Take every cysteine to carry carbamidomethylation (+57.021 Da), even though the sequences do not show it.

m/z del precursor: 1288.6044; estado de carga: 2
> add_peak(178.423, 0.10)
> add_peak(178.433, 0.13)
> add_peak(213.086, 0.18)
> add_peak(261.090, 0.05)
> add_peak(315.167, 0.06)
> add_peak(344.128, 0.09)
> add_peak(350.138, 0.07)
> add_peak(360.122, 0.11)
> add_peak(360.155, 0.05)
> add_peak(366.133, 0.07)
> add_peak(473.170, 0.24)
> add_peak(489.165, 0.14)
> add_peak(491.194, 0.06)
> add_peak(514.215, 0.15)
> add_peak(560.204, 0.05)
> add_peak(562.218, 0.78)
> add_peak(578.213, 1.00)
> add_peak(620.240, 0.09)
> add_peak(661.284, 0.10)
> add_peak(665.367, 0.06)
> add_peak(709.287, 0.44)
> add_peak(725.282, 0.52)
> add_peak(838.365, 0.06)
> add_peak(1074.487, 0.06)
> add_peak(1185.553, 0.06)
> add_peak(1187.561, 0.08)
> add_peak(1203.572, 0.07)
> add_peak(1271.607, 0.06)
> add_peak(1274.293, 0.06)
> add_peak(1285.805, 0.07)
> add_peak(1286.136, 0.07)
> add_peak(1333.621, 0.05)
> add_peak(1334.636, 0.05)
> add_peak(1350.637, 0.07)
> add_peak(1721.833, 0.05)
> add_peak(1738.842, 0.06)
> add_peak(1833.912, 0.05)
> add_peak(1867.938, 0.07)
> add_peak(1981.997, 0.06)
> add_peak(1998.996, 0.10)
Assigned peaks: y3 (366.133) | y5 (578.213) | y6 (725.282) | y7 (838.365) | b3 (315.167) | b11 (1074.487) | b12 (1187.561) | b13 (1334.636) | b17 (1738.842) | b19 (1998.996) | y5-CH4SO (514.215) | y5-H2O (560.204) | y6-CH4SO (661.284) | b17-NH3 (1721.833) | b18-H2O (1833.912) | internal PDM[+15.9949] (360.122) | internal FPD (360.155) | internal PDM[+15.9949]E (489.165)
Suggested sequence: NSLLGMEGANSIFSGFLLFPDM[+15.9949]EA (90%)
PTMs: oxidation on M22
Elemental formula: C115H174N26O37S2
Protein: Complement C1q subcomponent subunit B (C1QB, P02746)
Species: Homo sapiens
Precursor neutral mass: 2575.194 Da
Order taken from the database: N1-L3, L4-S11, S14-L17, P20-D21, M22-A24

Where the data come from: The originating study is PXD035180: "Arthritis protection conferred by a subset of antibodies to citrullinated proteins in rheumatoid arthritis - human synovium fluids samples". Taxon: Homo sapiens. The sample: material: synovial fluid, immunoprecipitated; clinical group: rheumatoid arthritis. The digest was prepared with trypsin. The fragmentation method was HCD, and the measurements were made on Orbitrap Fusion Lumos.